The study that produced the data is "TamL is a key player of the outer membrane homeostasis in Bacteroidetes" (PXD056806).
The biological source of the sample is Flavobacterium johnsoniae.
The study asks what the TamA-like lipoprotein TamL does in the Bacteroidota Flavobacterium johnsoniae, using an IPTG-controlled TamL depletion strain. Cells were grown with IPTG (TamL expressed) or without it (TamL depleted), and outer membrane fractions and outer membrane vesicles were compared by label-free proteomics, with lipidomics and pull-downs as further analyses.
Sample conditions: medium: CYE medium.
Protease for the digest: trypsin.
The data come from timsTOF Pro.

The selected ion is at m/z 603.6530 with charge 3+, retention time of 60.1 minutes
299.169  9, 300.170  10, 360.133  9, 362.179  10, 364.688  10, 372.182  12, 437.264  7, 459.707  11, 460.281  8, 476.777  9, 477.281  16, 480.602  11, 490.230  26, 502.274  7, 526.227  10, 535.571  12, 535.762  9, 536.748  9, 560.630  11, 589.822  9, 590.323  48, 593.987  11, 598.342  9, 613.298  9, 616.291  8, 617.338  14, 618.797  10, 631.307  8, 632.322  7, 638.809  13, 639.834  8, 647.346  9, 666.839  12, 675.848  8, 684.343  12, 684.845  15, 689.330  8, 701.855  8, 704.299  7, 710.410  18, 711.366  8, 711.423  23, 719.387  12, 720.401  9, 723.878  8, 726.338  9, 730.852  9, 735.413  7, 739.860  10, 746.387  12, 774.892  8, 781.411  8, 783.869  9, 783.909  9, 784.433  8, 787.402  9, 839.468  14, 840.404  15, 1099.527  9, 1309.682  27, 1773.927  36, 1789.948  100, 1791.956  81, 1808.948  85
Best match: ELEKMPEIELHELAK
Est. probability: 0.99
Calculated monoisotopic mass: 1807.9390 Da
Error: -1.0 ppm
Share of listed intensity explained: 29%
Bonds covered: 11 of 14
Protein match: Predicted Fe2+/Mn2+ transporter, VIT1/CCC1 family (SAMN05444388_12513, A0A1M5W8G7)
Taxon: Flavobacterium johnsoniae
Interpreted peaks: 1808.948 (precursor), 1309.682 (y11), 710.410 (y6), 839.468 (y7), 719.387 (y12(2+)), 666.839 (b11-NH3(2+)), 372.182 (b3), 364.688 (b6(2+)), 739.860 (b12(2+)), 589.822 (y10(2+)), 1099.527 (b9), 299.169 (y5(2+)), 476.777 (y8(2+)), 613.298 (b5-H2O), 783.909 (y13(2+)), 730.852 (b12-H2O(2+)), 787.402 (b13-H2O(2+)), 460.281 (y4), 631.307 (b5)